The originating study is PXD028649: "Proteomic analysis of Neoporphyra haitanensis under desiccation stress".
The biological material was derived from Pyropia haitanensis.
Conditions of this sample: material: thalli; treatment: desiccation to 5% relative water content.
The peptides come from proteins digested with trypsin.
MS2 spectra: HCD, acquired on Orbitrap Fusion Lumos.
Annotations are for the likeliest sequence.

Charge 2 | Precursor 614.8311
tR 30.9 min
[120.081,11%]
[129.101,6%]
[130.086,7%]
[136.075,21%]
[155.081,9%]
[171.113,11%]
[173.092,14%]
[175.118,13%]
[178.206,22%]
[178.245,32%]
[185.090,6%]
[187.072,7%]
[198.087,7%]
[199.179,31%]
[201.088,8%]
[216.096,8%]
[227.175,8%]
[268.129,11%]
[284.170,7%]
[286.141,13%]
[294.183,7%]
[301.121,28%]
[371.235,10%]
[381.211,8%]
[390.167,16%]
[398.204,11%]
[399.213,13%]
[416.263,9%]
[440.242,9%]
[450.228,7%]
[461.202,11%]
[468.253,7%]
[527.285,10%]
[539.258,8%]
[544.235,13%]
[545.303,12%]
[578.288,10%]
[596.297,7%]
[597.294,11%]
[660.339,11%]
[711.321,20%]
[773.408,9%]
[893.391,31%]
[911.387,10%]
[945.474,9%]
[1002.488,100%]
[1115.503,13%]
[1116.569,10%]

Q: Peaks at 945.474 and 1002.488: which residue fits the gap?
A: gap=57.014; residue=glycine (G); residue mass=57.021

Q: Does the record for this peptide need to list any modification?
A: Modifications to report: none.

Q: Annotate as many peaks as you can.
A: 175.118: y1 +R, 416.263: y4 +AAV, 545.303: y5 +E, 660.339: y6 +D, 773.408: y7 +L, 945.474: y9 +GD, 1002.488: y10 +G, 227.175: b2 +IL, 527.285: y5-H2O, 199.179: a2, 286.141: GDL internal

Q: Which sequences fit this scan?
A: {"ILGGDLDEAAVR": "confident, 99%"}

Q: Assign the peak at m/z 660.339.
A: The peak at m/z 660.339 is the ion y6, which here means the last 6 residues (DEAAVR), charge 1+.

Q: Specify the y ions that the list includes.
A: y1, y4, y5, y6, y7, y9 and y10.

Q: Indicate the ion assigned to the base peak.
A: The signal at m/z 1002.488 is annotated y10: the last 10 residues (GGDLDEAAVR), charge 1+.

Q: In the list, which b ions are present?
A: b2.